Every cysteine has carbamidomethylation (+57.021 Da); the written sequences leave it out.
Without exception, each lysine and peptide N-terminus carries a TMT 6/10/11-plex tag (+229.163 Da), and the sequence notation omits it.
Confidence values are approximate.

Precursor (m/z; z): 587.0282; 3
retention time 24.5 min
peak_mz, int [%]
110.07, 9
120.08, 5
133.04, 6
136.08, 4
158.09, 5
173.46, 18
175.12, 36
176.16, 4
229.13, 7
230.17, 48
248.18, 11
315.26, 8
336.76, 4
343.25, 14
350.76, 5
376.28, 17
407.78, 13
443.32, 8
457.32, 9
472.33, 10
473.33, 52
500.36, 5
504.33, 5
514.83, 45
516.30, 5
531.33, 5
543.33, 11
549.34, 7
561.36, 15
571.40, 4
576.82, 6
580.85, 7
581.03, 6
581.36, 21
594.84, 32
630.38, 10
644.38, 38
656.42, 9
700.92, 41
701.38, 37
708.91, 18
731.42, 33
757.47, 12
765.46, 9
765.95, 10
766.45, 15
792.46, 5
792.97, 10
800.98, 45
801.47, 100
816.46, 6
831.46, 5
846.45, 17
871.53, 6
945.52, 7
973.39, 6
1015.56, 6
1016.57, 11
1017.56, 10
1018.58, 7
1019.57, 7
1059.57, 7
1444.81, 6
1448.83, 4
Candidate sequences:
  IKNVDCVLLAR	99%
Precursor mass error: +2.1 ppm
Explained intensity: 46%
Bond coverage: 10 of 10
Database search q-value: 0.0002
Protein match: S-methyl-5'-thioadenosine phosphorylase (MTAP, Q13126)
Location: 50-60
Residues whose order the peaks leave open: none
Peak labels: 230.17 [tag ion] | 514.83 [b5^2+] | 700.92 [b8^2+] | 644.38 [b7^2+] | 175.12 [y1] | 731.42 [y6] | 594.84 [b6^2+] | 581.36 [parent-NH3^3+] | 708.91 [y10^2+] | 846.45 [y7] | 343.25 [b1] | 407.78 [b3^2+] | 757.47 [b9^2+] | 472.33 [y4] | 457.32 [b4^2+] | 315.26 [a1] | 229.13 [y2-NH3] | 945.52 [y8] | 1059.57 [y9] | 133.04 [imm C(cam)] | 581.03 [parent-H2O^3+] | 350.76 [b2^2+] | 158.09 [y1-NH3] | 571.40 [y5]

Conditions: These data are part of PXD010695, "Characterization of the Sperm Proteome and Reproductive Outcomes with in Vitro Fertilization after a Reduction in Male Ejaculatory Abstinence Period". The sample was obtained from Homo sapiens. Sample details: material: sperm from semen; clinical group: normal. Protease used: trypsin. The measurements used Orbitrap Fusion as the mass spectrometer and HCD for fragmentation.